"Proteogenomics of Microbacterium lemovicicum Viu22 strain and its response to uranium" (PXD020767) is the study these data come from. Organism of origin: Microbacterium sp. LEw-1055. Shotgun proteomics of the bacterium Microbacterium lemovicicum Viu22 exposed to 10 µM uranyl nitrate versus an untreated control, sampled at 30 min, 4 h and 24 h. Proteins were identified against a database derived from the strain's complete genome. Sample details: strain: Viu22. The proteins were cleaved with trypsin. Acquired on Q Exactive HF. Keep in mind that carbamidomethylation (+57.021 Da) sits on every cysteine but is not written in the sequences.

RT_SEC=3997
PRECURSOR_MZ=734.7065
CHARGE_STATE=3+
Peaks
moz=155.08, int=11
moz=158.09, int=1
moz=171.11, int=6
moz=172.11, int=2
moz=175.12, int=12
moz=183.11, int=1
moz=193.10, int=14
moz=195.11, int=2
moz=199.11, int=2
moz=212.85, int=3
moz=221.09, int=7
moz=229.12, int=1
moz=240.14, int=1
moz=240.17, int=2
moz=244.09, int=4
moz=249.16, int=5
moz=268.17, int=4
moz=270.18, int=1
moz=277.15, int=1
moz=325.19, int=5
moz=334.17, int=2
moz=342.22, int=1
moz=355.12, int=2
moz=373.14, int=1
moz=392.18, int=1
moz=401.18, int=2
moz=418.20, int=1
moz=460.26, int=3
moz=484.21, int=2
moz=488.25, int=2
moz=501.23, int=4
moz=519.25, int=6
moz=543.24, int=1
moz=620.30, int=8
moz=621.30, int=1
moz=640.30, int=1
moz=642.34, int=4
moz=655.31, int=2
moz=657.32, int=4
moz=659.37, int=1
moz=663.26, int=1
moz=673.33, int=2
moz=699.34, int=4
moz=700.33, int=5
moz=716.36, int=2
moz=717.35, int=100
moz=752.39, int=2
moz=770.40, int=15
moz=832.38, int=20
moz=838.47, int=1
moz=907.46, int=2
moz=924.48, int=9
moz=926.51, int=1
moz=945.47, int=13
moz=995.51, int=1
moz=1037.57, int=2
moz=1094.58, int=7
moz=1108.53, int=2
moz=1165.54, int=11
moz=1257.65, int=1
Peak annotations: int. PG = 155.08; y1-NH3+ = 158.09; b2+ = 171.11; y1+ = 175.12; int. GY-CO = 193.10; int. PT = 199.11; int. GY = 221.09; int. LD = 229.12; int. DQ = 244.09; int. YL-CO = 249.16; int. PGL = 268.17; b3+ = 270.18; int. YL = 277.15; int. PGLG = 325.19; int. LGY = 334.17; int. EDQ-H2O = 355.12; int. EDQ = 373.14; int. YLD = 392.18; y3-NH3+ = 401.18; y3+ = 418.20; int. KEDQ = 501.23; y4+ = 519.25; int. PTTNE = 543.24; y5+ = 620.30; b6+ = 642.34; y6-H2O+ = 699.34; y6-NH3+ = 700.33; y6+ = 717.35; b7-H2O+ = 752.39; b7+ = 770.40; y7+ = 832.38; b9-NH3+ = 907.46; b9+ = 924.48; y8+ = 945.47; b10+ = 1037.57; b11+ = 1094.58; y9+ = 1108.53; y10+ = 1165.54; b12+ = 1257.65
ID: IGVKEDQPGLGYLDPTTNER
Probability: 99%
Other candidates: nothing close
PTMs: none | Theoretical neutral mass: 2201.0964 Da | Precursor mass error: +0.6 ppm | Cleavages seen: 14 of 19 | Observed mass: 2201.098 Da